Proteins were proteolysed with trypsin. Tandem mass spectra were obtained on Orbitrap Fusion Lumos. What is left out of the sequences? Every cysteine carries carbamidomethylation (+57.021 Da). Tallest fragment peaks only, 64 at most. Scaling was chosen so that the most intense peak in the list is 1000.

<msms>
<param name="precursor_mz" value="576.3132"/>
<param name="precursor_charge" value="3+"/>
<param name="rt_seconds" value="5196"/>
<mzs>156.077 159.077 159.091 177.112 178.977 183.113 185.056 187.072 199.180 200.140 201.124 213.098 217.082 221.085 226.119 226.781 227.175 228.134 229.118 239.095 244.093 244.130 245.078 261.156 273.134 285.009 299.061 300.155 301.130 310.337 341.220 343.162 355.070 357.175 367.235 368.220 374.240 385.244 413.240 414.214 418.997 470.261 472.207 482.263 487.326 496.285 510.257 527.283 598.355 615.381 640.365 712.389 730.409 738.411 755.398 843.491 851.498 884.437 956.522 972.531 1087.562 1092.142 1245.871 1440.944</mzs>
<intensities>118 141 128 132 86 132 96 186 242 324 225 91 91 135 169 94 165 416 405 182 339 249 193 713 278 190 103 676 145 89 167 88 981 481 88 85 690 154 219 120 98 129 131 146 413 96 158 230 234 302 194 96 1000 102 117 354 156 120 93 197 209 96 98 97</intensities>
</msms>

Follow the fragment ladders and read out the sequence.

With m/z 576.3132 and charge 3+, the precursor has a neutral mass of 1725.918 Da.

In the y series, reading runs from the C-terminus and begins at water plus a proton (19.018):
y2 261.156: +242.138 = tentatively E + L/I, or K + N, order unknown
y3 374.240: +113.084 = L/I
y4 487.326: +113.086 = L/I
y5 615.381: +128.055 = Q
y6 730.409: +115.028 = D
y7 843.491: +113.082 = L/I
y8 972.531: +129.040 = E
y9 1087.562: +115.031 = D
Step from the last y ion to MH+: 639.36 = a gap (residues unknown)

b ions read from the N-terminal end; the starting point is a proton (1.007):
b? 187.072: +186.065 = tentatively W, or A + D, or E + G, order unknown
b? 300.155: +113.083 = L/I
b? 413.240: +113.085 = L/I
b? 527.283: +114.043 = N
b? 640.365: +113.082 = L/I
b? 755.398: +115.033 = D
b? 884.437: +129.039 = E

So far the sequence reads (186.065 Da)LLNLDELDQLL(242.138 Da), with masses in place of the unread parts. Leu and Ile weigh the same, so both are written L.

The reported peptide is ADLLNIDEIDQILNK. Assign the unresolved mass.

Gap 186.065 -> AD (186.064)
Gap 242.138 -> NK (242.138)
Calculated mass 1725.915 Da; observed 1725.918 Da.

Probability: 99%
Fragment matches: 261.156 -> y2 | 374.240 -> y3 | 487.326 -> y4 | 615.381 -> y5 | 730.409 -> y6 | 843.491 -> y7 | 972.531 -> y8 | 1087.562 -> y9 | 187.072 -> b2 | 300.155 -> b3 | 413.240 -> b4 | 527.283 -> b5 | 640.365 -> b6 | 755.398 -> b7 | 884.437 -> b8 | 244.130 -> y2-NH3 | 598.355 -> y5-NH3 | 510.257 -> b5-NH3 | 159.077 -> a2 | 385.244 -> a4 | 199.180 -> int LL-CO | 200.140 -> int LN-CO | 201.124 -> int DL-CO | 217.082 -> int DE-CO | 227.175 -> int LL | 228.134 -> int LN | 229.118 -> int DL | 244.093 -> int DQ | 245.078 -> int DE | 341.220 -> int LLN | 343.162 -> int NID | 357.175 -> int IDQ | 470.261 -> int IDQI | 472.207 -> int NIDE